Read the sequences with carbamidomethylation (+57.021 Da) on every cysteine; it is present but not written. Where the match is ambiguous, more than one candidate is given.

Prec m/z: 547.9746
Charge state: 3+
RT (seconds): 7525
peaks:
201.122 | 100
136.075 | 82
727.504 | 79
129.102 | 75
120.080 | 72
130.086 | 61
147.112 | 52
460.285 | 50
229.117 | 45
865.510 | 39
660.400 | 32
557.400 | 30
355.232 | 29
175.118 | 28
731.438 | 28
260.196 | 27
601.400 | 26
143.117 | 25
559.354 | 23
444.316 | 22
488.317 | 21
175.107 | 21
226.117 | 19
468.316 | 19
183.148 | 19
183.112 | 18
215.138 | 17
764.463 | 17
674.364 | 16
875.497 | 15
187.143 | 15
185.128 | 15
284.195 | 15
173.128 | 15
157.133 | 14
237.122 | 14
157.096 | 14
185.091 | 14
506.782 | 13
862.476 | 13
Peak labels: 147.112 y(1) +K, 260.196 y(2) +L, 187.143 y(3)++ +L, 444.316 y(4) +A, 557.400 y(5) +I, 727.504 y(7) +GI, 129.102 y(1)-H2O, 130.086 y(1)-NH3, 284.195 int. GII, 355.232 int. GIIA
Proposed peptide: QTNTQADGVGIIALLK, probable, 90%
Modifications: none; Monoisotopic mass: 1640.9097 Da; Precursor error: -4.7 ppm; Cleavages seen: 6 of 15; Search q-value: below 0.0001; From protein: ADP-sugar pyrophosphatase (NUDT5, A0A671XDM8); Organism: Sparus aurata; Measured neutral mass: 1640.902 Da

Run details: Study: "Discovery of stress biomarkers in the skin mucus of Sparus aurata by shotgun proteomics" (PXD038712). The analysed material came from Sparus aurata. Conditions of this sample: material: skin mucus; treatment: hypoxia. Digest: trypsin. The data come from Q Exactive.